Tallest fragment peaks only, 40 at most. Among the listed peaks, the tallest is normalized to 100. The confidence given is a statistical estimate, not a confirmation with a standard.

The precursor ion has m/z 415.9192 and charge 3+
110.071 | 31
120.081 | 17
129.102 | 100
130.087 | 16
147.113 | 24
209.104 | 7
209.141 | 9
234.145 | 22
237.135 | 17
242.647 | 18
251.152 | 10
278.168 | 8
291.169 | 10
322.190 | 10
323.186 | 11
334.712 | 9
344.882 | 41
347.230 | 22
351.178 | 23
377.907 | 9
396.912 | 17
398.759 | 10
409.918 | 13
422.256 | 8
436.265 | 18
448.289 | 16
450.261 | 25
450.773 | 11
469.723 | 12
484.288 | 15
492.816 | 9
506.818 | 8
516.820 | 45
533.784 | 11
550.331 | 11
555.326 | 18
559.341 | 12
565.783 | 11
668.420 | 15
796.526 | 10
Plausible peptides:
* GGVHVKLAHLSK (confidence 0.99)
Matched intensity: 81%; Backbone bonds with an ion: 11 of 11; Protein: Creatine kinase M-type (CKM, P06732); Observed mass: 1244.736 Da; Stretches of unproven order: none
Marked peaks: [(129.102, "y1-H2O"), (516.820, "y9^2"), (344.882, "y9^3"), (110.071, "Imm-H"), (450.261, "b9^2"), (147.113, "y1"), (351.178, "b4"), (234.145, "y2"), (347.230, "y3"), (242.647, "y4^2"), (555.326, "y5"), (396.912, "y11^3"), (237.135, "int(VH)"), (130.087, "y1-NH3"), (448.289, "y8^2"), (668.420, "y6"), (484.288, "y4"), (409.918, "precursor-H2O^3"), (323.186, "a4"), (550.331, "b11^2"), (398.759, "y7^2"), (251.152, "int(HL)"), (322.190, "int(LAH)"), (209.141, "int(VH-CO)"), (377.907, "y10^3"), (334.712, "y6^2"), (278.168, "y5^2"), (209.104, "int(AH)")]

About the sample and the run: In terms of species, the sample is from Homo sapiens. Cleaved with trypsin. The data were collected using HCD fragmentation.